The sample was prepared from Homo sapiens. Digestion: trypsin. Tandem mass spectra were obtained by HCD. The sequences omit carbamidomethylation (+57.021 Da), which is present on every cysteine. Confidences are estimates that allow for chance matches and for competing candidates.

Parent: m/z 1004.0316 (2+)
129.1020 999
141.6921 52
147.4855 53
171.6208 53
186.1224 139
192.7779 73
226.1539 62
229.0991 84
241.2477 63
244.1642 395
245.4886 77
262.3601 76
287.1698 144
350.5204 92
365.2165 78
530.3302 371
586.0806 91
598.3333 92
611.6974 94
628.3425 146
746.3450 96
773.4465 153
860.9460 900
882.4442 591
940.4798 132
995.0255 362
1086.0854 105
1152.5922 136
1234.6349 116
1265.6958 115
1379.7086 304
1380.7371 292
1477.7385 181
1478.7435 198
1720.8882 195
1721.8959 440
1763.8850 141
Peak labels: y1-18 129.1020, GK internal 186.1224, y2-18 226.1539, PM internal 229.0991, y2 244.1642, b3 287.1698, y5 530.3302, b6 628.3425, y7 773.4465, y15^2 860.9460, b16^2 882.4442, precursor-18^2 995.0255, y10 1152.5922, b11 1234.6349, y12 1379.7086, b13 1477.7385, b13 isotope 1478.7435, y15 1720.8882, b16 1763.8850
First choice: TGKPMINLYTDKDTGKPK
Assignment confidence: high
Modified residues: none; Elemental formula: C88H147N23O28S; Calculated mass: 2006.0507 Da; Precursor mass error: -1.0 ppm; Intensity explained: 73%; Bonds covered: 6 of 17; Source protein: TATA-binding protein-associated factor 2N (TAF15, Q92804); Protein's organism: Homo sapiens; Precursor neutral mass: 2006.049 Da; Stretches of unproven order: T1-K3, P4-I6, N7-L8, Y9-D11, K12-D13, T14-K16, P17-K18